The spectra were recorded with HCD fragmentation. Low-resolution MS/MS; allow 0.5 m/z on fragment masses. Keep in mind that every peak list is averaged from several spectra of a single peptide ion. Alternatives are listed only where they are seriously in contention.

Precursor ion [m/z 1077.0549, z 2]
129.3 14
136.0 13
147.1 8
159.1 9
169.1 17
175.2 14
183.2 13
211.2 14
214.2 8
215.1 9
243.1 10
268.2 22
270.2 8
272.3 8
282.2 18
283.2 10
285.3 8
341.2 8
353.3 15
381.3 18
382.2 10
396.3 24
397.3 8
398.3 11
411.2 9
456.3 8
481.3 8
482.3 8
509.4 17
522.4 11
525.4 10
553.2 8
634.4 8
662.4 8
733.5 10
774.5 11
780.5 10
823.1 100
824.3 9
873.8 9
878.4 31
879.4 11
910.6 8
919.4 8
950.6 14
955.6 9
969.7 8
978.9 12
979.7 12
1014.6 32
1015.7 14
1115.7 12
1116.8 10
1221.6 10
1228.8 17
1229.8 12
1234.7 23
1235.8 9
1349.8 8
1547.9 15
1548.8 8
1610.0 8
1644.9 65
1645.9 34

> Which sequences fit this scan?
- LPAVQPPTDFHGIEEFISR, 0.99

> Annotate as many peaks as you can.
175.2	y(1)+
183.2	a(2)+
211.2	b(2)+
282.2	b(3)+
353.3	a(4)+
381.3	b(4)+
481.3	a(5)+
509.4	b(5)+
522.4	y(4)+
634.4	y(5)-NH3+
774.5	y(13)++
780.5	y(6)+
823.1	y(14)++
950.6	y(8)+
1234.7	y(10)+
1235.8	y(10)+ 13C
1349.8	y(11)+
1547.9	y(13)+
1548.8	y(13)+ 13C
1644.9	y(14)+
1645.9	y(14)+ 13C

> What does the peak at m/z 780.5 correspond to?
Ion y(6)+ is the peak at m/z 780.5: the last 6 residues (EEFISR), charge 1+.

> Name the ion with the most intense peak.
m/z 823.1 corresponds to y(14)++, i.e. the last 14 residues (PPTDFHGIEEFISR), charge 2+.